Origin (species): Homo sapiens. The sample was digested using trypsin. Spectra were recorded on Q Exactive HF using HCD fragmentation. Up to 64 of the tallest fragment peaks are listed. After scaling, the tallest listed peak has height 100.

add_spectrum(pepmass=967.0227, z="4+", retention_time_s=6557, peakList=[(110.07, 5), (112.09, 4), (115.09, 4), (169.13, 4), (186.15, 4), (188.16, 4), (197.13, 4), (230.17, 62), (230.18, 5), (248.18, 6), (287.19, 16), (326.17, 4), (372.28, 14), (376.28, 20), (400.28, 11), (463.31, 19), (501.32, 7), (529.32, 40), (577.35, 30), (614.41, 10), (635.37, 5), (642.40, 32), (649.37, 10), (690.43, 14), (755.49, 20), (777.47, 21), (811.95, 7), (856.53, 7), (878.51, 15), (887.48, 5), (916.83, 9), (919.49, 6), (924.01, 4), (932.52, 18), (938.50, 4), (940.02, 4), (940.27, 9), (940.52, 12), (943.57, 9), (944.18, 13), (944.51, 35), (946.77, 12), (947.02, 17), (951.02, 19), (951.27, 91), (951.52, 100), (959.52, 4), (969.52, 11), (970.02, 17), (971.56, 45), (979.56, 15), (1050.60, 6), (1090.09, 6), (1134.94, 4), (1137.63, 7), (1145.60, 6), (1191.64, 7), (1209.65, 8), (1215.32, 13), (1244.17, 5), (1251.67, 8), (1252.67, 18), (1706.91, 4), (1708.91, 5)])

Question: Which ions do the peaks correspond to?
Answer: 376.28 is y1, 463.31 is y2, 577.35 is y3, 690.43 is y4, 777.47 is y5, 878.51 is y6, 979.56 is y7, 1050.60 is y8, 1137.63 is y9, 1251.67 is y10, 932.52 is y15^2, 1090.09 is y18^2, 1252.67 is y21^2, 887.48 is y22^3, 287.19 is b1, 400.28 is b2, 529.32 is b3, 642.40 is b4, 755.49 is b5, 856.53 is b6, 971.56 is b7, 924.01 is y15-17^2, 1145.60 is y19-18^2, 1244.17 is y21-17^2, 372.28 is a2, 501.32 is a3, 614.41 is a4, 943.57 is a7, 951.02 is parent-64^4, 169.13 is internal PV-28, 197.13 is internal PV, 326.17 is internal PVE, 112.09 is R-17 immonium, 230.17 is tag ion

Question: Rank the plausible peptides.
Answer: [+229.1629]-GIEILTDM[+15.9949]SRPVELSDRETLLNSATTSLNSK[+229.1629] [99%]

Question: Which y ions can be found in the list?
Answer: y1, y2, y3, y4, y5, y6, y7, y8, y9, y10, y15, y18, y21 and y22.